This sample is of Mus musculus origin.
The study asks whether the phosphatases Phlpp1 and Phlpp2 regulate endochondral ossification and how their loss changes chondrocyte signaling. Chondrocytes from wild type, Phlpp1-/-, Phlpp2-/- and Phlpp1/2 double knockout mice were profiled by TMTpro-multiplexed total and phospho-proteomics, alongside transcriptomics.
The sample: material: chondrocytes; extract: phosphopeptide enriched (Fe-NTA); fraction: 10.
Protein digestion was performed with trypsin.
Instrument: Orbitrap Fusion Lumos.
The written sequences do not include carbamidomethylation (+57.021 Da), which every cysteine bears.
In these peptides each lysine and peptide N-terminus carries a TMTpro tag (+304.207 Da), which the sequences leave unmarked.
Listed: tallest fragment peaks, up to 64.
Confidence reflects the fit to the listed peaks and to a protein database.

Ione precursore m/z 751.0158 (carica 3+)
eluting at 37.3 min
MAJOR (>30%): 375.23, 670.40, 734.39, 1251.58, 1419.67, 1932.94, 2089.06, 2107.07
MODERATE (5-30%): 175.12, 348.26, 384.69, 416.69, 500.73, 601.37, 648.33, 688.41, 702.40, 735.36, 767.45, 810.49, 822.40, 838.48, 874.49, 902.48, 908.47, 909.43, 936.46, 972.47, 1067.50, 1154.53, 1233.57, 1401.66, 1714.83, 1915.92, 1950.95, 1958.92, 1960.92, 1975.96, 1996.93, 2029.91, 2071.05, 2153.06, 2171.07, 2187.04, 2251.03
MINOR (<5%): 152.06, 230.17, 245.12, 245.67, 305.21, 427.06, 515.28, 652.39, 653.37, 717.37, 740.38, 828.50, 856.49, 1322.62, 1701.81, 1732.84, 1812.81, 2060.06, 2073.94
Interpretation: M(+15.99)RGS(+79.97)PAPSSASSSASDLSR
How sure: very high
Molecular formula: C80[13C]7H149N26[15N]2O37PS; Explained intensity: 36%; Cleavages seen: 11 of 18; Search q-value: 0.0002; Observed mass: 2250.026 Da; Order not fixed by the main ion series: M1-S4, S9-A10, A14-D16, L17-S18
What each peak is: 175.12 [y1] | 245.12 [y2-17] | 305.21 [whole tag] | 375.23 [y3] | 416.69 [b4^2] | 500.73 [b6^2] | 601.37 [b3-64] | 648.33 [y6] | 734.39 [b4-98] | 735.36 [y7] | 822.40 [y8] | 902.48 [b6-98] | 909.43 [y9] | 936.46 [b6-64] | 1067.50 [y11] | 1154.53 [y12] | 1233.57 [y13-18] | 1251.58 [y13] | 1322.62 [y14] | 1401.66 [y15-18] | 1419.67 [y15] | 1701.81 [y18-98] | 1812.81 [b16-64] | 2251.03 [prec]